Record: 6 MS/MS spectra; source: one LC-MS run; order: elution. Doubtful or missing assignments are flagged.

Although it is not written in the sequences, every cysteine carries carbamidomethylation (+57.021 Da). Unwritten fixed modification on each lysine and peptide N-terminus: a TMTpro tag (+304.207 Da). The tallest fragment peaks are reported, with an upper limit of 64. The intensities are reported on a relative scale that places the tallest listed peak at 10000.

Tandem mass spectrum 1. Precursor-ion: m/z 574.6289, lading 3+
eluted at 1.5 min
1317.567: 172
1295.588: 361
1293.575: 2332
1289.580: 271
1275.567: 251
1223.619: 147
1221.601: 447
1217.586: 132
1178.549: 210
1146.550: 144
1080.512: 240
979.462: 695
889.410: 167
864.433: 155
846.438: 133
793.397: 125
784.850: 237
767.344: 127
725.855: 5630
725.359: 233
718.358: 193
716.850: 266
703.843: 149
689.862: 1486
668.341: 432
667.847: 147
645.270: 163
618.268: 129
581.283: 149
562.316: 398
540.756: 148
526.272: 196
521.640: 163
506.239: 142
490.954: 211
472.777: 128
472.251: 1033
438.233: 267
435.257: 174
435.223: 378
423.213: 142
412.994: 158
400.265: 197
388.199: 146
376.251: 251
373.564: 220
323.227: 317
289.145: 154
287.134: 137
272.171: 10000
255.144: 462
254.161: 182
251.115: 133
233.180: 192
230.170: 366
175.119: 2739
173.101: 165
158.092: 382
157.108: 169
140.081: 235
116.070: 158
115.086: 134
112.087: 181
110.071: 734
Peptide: AGESGSADTVRDPR - 0.99
Modifications: only the fixed ones | Monoisotopic mass: 1720.8665 Da | Precursor error: -0.9 ppm
Peaks accounted for:
112.087  R-NH3 immonium
157.108  y1-H2O
158.092  y1-NH3
175.119  y1
254.161  y2-H2O
255.144  y2-NH3
272.171  y2
376.251  b1
472.251  int. DTVR
526.272  y4-NH3
562.316  b3
668.341  b11++
716.850  b12-H2O++
725.855  b12++
793.397  b6
864.433  b7
979.462  b8
1080.512  b9

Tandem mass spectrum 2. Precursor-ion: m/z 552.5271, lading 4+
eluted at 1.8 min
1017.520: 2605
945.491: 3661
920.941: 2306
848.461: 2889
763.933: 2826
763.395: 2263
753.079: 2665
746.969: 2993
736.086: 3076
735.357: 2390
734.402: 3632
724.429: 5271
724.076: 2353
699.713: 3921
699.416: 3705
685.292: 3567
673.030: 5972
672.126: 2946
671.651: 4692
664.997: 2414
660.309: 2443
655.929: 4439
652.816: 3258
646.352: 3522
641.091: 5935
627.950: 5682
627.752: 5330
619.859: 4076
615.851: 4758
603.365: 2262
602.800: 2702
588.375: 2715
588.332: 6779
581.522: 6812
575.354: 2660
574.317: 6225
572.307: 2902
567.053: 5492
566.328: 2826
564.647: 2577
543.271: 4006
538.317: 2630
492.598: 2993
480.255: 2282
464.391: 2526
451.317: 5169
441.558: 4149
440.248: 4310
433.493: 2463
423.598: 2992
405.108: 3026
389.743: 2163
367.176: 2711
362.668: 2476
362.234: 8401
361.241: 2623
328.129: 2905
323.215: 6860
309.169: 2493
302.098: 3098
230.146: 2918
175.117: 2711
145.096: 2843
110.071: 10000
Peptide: GPEQTADDADDAAGHK isolated at M+1 - 0.55
Peaks accounted for:
110.071  H immonium
362.234  b1
451.317  y1
588.332  b3
588.375  y2
1017.520  y7

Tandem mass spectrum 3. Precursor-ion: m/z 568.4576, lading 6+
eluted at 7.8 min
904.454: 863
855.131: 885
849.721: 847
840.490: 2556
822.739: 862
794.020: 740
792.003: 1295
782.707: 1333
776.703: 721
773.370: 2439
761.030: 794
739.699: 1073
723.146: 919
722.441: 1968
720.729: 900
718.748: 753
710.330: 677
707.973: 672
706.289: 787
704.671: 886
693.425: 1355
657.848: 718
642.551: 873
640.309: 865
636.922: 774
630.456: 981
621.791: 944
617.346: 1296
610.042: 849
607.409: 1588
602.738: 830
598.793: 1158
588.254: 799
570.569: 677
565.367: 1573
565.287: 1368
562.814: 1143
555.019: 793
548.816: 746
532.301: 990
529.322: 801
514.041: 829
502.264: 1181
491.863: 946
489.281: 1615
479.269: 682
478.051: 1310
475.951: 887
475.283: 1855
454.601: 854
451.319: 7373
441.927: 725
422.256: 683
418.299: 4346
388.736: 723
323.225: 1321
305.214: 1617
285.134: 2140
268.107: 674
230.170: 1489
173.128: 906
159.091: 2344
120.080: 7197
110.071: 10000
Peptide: LFQFHFHWGSTNEHGSEHTVDGVK isolated at M+1 - 0.98
Modifications: only the fixed ones | Monoisotopic mass: 3403.6984 Da
Peaks accounted for:
110.071  H immonium
120.080  F immonium
159.091  W immonium
285.134  int. FH
305.214  cleaved tag
418.299  b1
451.319  y1
489.281  b5++
502.264  b9+++
562.814  b6++
565.287  precursor-H2O^6
565.367  b2
607.409  y3
657.848  y10-H2O++
693.425  b3
722.441  y4
739.699  b16+++
761.030  y18+++
782.707  b17+++
840.490  b4

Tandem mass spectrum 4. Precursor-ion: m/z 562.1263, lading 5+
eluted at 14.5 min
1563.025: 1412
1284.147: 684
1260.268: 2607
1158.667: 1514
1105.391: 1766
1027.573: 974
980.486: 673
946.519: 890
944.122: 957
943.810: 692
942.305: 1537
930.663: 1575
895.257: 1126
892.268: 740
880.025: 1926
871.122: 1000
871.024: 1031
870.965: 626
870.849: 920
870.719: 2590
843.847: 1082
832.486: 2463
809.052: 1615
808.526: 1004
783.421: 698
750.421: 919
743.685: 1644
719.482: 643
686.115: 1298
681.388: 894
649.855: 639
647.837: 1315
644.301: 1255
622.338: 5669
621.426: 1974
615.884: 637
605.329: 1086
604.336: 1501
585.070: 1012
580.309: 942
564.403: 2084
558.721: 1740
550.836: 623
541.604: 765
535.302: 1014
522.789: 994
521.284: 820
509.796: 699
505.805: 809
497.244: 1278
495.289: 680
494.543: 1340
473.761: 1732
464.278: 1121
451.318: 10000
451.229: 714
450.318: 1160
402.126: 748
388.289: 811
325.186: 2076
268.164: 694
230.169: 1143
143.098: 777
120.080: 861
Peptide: DTTPLNVLCSPGIQVVSVGIK isolated at M+1 - 0.90
Modifications: only the fixed ones | Monoisotopic mass: 2804.5967 Da
Peaks accounted for:
268.164  int. PGI
325.186  int. PLN
451.318  y1
495.289  int. PGIQV
521.284  b2
564.403  y2
604.336  b3-H2O
621.426  y3
622.338  b3
832.486  b5
946.519  b6
1027.573  b7-H2O
1158.667  b8

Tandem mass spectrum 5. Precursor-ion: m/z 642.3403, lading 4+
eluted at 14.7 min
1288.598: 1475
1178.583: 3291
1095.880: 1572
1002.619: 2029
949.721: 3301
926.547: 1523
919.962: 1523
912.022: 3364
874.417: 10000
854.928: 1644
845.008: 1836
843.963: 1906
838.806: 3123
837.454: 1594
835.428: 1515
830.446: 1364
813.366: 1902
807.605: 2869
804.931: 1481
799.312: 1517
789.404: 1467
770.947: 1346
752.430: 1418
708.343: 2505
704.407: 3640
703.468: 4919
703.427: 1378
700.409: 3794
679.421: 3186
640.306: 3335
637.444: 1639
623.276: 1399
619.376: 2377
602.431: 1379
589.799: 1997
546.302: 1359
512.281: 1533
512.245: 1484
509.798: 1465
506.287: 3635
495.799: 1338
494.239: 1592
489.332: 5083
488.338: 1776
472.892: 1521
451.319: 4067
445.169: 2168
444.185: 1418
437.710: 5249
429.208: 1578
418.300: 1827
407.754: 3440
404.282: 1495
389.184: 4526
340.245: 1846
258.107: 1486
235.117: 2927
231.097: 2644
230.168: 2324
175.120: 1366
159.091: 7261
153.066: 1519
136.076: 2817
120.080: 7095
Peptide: LALTEWLQEFGVPHQYSSR isolated at M+1 - 0.99
Modifications: only the fixed ones | Monoisotopic mass: 2564.3348 Da
Peaks accounted for:
120.080  F immonium
136.076  Y immonium
159.091  W immonium
175.120  y1
389.184  y6++
418.300  b1
437.710  y7++
489.332  b2
494.239  y4-H2O
512.245  y4
602.431  b3
623.276  y5-NH3
640.306  y5
703.468  b4
874.417  y7
1288.598  y11-H2O

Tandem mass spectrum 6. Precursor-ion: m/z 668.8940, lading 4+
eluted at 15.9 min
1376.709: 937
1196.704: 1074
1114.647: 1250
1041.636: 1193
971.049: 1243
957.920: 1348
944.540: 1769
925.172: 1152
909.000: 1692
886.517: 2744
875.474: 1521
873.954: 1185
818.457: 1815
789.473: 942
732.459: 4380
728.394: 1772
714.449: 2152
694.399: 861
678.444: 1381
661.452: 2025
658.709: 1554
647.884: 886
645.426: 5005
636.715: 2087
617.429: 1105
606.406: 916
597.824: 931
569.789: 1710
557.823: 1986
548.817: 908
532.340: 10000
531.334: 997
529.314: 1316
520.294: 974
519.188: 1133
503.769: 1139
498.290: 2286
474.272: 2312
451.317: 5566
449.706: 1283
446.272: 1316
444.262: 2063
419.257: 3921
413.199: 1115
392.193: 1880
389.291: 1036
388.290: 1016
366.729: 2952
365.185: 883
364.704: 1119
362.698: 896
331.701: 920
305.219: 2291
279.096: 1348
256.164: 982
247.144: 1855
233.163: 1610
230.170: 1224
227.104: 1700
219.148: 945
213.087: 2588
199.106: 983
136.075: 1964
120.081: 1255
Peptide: unassigned

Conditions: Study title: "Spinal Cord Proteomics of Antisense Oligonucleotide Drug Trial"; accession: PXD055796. The sample was taken from Homo sapiens. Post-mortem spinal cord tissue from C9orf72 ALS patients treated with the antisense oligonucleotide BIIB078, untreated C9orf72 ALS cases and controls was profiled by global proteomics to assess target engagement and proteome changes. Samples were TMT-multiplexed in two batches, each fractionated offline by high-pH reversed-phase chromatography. Experimental condition: run type: fraction series; material: spinal cord tissue; extract: high-pH reversed-phase peptide fraction; fraction: 28. Proteins were digested with trypsin. The measurements used Orbitrap Astral as the mass spectrometer and HCD for fragmentation.